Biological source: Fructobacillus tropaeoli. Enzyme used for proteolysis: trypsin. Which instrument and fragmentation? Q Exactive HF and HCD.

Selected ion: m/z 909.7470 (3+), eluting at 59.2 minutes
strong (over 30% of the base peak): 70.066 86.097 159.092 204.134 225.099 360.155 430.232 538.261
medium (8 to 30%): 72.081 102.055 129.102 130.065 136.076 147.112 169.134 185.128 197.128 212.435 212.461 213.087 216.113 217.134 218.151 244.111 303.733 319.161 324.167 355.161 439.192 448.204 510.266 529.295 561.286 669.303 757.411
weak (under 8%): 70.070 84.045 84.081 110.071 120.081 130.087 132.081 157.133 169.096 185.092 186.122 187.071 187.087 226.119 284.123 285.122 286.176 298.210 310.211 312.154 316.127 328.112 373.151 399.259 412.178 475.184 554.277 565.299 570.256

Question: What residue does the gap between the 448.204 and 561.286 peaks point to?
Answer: The gap equals 113.082 and corresponds to leucine or isoleucine (L/I), which has a residue mass of 113.084.

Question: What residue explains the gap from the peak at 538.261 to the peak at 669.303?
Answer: The gap is 131.042, which matches methionine (M), residue mass 131.040.

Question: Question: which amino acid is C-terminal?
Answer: K (lysine).

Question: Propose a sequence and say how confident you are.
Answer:
1) SHVDVMPAGEGWETDPFDPVIEDGK | 0.99

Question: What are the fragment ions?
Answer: 147.112: y1 | 204.134: y2 | 319.161: y3 | 448.204: y4 | 561.286: y5 | 757.411: y7 | 225.099: b2 | 324.167: b3 | 439.192: b4 | 538.261: b5 | 669.303: b6 | 129.102: y1-H2O | 130.087: y1-NH3 | 186.122: y2-H2O | 510.266: a5 | 169.096: int(PA) | 169.134: int(PV-CO) | 185.092: int(DP-CO) | 187.071: int(GE) | 197.128: int(PV) | 213.087: int(DP) | 226.119: int(PAG) | 310.211: int(PVI) | 312.154: int(DPV) | 316.127: int(WE) | 355.161: int(PAGE) | 360.155: int(DPF) | 373.151: int(EGW) | 475.184: int(DPFD) | 70.066: Imm-P | 72.081: Imm-V | 84.045: Imm-E-H2O | 84.081: Imm-K-NH3 | 86.097: Imm-L/I | 102.055: Imm-E | 110.071: Imm-H | 120.081: Imm-F | 159.092: Imm-W

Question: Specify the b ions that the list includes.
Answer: b2, b3, b4, b5 and b6.

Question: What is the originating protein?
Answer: Acetylornithine deacetylase/Succinyl-diaminopimelate desuccinylase or related deacylase (ArgE) (FTRO_0013150, A0A3F3H6M6), residues 87 to 111.